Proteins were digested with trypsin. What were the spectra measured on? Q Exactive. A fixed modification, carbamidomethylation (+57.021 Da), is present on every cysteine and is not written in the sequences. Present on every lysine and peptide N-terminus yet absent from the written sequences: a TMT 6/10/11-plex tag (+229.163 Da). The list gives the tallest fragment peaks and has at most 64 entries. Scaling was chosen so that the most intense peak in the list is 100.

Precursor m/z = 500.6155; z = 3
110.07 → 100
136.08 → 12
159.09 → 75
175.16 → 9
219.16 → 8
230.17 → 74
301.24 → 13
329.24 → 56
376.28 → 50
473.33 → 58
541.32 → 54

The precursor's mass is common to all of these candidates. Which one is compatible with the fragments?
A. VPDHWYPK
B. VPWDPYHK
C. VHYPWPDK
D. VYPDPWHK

VPDHWYPK, choice A. Counting the matched b and y ions gives 4 for A, 2 for B, 2 for C and 2 for D.

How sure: fairly high
Peak identities: imm H = 110.07, imm W = 159.09, cleaved tag = 230.17, y2 = 473.33, b1 = 329.24, b3 = 541.32, y1 = 376.28, a1 = 301.24, imm Y = 136.08